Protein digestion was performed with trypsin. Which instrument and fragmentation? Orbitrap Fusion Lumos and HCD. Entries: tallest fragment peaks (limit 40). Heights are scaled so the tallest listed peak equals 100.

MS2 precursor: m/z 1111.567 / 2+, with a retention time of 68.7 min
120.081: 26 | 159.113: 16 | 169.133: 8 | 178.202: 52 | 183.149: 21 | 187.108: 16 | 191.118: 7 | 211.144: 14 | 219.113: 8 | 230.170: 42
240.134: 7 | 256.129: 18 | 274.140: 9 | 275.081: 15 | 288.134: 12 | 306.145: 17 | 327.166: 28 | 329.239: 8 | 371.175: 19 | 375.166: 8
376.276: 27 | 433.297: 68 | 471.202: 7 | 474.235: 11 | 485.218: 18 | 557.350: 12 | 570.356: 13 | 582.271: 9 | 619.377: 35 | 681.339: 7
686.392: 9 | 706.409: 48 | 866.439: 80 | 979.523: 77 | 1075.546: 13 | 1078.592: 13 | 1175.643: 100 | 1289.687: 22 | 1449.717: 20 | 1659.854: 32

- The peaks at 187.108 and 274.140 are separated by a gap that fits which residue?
  The gap amounts to 87.032; the matching residue is serine (S) at residue mass 87.032.

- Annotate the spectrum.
  376.276 y1 +K(+229.16), 433.297 y2 +G, 619.377 y3 +W, 706.409 y4 +S, 866.439 y5 +C(+57.02), 979.523 y6 +L, 1078.592 y7 +V, 1175.643 y8 +P, 1289.687 y9 +N, 1449.717 y10 +C(+57.02), 1659.854 y12 +PI, 187.108 b2 +SV, 274.140 b3 +S, 256.129 b3-H2O, 327.166 b4-H2O, 474.235 b5-H2O, 159.113 a2, 183.149 internal PI-CO, 191.118 internal AF-CO, 211.144 internal PI, 219.113 internal AF, 275.081 internal C(+57.02)N, 288.134 internal SAF-H2O, 306.145 internal SAF, 371.175 internal PIC(+57.02), 471.202 internal C(+57.02)NPV, 485.218 internal PIC(+57.02)N, 582.271 internal PIC(+57.02)NP, 681.339 internal PIC(+57.02)NPV, 120.081 imm F, 230.170 whole tag

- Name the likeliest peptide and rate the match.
  SVSAFAPIC(+57.02)NPVLC(+57.02)SWGK(+229.16)
Posterior probability: 99%

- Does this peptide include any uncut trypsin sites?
  No missed cleavages.